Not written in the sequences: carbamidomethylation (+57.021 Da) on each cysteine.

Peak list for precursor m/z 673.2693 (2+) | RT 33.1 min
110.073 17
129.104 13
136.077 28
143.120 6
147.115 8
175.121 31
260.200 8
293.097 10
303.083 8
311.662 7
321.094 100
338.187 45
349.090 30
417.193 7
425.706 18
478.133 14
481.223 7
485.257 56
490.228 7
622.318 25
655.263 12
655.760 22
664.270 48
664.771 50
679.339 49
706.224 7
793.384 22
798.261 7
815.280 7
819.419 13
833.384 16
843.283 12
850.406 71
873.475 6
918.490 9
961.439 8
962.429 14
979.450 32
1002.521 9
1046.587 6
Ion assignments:
mz,ion
175.121,y(1)
338.187,y(2)
485.257,y(3)
622.318,y(4)
679.339,y(5)
793.384,y(6)
850.406,y(7)
425.706,y(7)^2
979.450,y(8)
490.228,y(8)^2
833.384,y(7)-NH3
417.193,y(7)-NH3^2
961.439,y(8)-H2O
962.429,y(8)-NH3
481.223,y(8)-H2O^2
664.270,p-H2O^2
664.771,p-NH3^2
110.073,immonium H
136.077,immonium Y
Peptide call: [Carbamyl]-CYEGNGHFYR
Confidence in the match: 90%
Next best: -
Modifications: carbamylation on the N-terminus
Protein: Urokinase-type plasminogen activator (PLAU, P00749)
Location: 70-79
Neutral mass: 1344.524 Da

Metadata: This one is from Homo sapiens. Note that fragmentation was by HCD.